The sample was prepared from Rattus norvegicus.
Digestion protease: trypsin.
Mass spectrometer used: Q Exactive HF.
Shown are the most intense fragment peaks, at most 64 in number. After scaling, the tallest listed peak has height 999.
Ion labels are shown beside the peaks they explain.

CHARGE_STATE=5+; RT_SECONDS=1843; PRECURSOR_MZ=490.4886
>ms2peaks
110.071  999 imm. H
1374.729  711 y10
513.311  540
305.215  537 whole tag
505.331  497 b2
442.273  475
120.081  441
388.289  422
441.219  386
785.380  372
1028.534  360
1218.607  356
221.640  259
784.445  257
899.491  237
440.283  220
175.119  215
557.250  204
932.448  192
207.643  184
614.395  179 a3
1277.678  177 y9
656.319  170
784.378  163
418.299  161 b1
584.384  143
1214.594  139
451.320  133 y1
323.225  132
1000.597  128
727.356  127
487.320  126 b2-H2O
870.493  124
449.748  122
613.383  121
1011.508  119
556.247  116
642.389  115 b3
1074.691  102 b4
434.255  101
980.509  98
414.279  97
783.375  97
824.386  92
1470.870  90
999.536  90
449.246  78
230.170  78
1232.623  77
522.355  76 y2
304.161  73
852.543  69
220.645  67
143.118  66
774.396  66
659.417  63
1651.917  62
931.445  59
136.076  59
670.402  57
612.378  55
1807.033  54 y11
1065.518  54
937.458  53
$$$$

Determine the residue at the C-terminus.
That is lysine (K).

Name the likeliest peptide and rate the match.
[+304.2071]-LSHK[+304.2071]PSDRPNGEAK[+304.2071]
Confidence: near certain
Likely co-fragmented peptide: [+304.2071]-HAVGNNEFGAVDHER, 4+, precursor 489.75. Ions: y1 at 175.119, y2 at 304.161, y3 at 441.219, b2 at 513.311, y4 at 556.247, b3 at 612.378, y7 at 783.375